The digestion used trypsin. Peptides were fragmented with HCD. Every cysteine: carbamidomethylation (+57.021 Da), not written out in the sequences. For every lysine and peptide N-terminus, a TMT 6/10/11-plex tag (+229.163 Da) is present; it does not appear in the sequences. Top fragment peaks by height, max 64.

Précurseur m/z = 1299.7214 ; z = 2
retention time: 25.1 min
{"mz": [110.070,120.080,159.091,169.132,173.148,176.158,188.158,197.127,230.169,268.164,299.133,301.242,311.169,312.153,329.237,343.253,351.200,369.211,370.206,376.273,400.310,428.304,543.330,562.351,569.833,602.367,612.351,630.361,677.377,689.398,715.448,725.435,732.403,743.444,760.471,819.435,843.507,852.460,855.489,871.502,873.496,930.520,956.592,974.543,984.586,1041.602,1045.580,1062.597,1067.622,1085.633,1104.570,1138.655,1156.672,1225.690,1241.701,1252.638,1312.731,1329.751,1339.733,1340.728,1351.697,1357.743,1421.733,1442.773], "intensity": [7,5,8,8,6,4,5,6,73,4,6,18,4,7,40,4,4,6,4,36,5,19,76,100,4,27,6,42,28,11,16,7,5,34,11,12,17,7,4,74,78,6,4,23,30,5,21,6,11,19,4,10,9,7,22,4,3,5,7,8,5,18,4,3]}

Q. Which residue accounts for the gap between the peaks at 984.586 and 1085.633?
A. Delta = 101.047; match: threonine (T) (residue mass 101.048).

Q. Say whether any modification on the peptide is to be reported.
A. No, there is none to report.

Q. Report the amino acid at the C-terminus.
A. It is lysine (K).

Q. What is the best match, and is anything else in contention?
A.
- VVDSLQLTASNPVATPVDWK - 99%

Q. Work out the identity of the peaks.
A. y2 at 562.351 | y5 at 873.496 | b3 at 543.330 | b6 at 871.502 | cleaved tag at 230.169 | b4 at 630.361 | b1 at 329.237 | y1 at 376.273 | b5 at 743.444 | b7 at 984.586 | y3 at 677.377 | a4 at 602.367 | y6 at 974.543 | y9 at 1241.701 | y7 at 1045.580 | b2 at 428.304 | b8 at 1085.633 | b11 at 1357.743 | a1 at 301.242 | a6 at 843.507 | a5 at 715.448 | b8-H2O at 1067.622 | b9-H2O at 1138.655 | b9 at 1156.672 | immonium W at 159.091 | b11-NH3 at 1340.728 | internal PV-CO at 169.132 | b5-H2O at 725.435 | internal PVD at 312.153 | b10-H2O at 1225.690 | b11-H2O at 1339.733 | internal PVAT at 369.211 | internal SNP at 299.133 | b4-H2O at 612.351 | internal PV at 197.127 | a11 at 1329.751 | a2 at 400.310 | internal NPV at 311.169 | a7 at 956.592 | y5-H2O at 855.489 | internal PVA at 268.164 | y11 at 1442.773

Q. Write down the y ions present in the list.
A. y1, y2, y3, y5, y6, y7, y9 and y11.

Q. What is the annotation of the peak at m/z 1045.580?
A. Peak m/z 1045.580 -> y7: the last 7 residues (ATPVDWK), charge 1+.

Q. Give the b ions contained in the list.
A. b1, b2, b3, b4, b5, b6, b7, b8, b9 and b11.